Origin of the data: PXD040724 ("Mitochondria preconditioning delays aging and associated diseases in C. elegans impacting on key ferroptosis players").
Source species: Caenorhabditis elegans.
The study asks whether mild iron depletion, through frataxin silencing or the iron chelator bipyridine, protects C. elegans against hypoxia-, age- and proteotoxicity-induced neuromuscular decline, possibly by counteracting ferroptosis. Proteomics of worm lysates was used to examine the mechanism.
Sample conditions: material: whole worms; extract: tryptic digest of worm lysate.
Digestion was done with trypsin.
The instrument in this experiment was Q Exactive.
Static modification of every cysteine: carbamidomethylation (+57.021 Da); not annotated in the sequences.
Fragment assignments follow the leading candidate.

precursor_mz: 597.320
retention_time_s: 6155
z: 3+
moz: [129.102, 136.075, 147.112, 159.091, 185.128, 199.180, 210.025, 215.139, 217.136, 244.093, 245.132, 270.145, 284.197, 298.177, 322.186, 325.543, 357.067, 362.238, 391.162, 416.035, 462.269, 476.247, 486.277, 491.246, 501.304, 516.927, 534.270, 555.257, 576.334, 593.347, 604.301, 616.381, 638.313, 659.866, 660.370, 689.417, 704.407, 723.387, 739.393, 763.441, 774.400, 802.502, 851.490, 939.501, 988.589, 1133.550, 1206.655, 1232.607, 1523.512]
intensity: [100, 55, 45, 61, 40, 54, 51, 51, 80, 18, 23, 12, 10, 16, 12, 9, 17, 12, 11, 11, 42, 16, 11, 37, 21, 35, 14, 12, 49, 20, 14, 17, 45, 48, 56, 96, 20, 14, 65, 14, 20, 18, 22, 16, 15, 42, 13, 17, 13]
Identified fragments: {"129.102": "y1-H2O", "136.075": "imm. Y", "147.112": "y1", "159.091": "imm. W", "362.238": "y3", "486.277": "y8-NH3++", "576.334": "y5", "689.417": "y6", "802.502": "y7"}
Candidates:
* NPTPGAYTWILVDSKK, probability 0.90
Calculated mass: 1788.9410 Da
Intensity explained: 30%
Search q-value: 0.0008
Precursor neutral mass: 1788.938 Da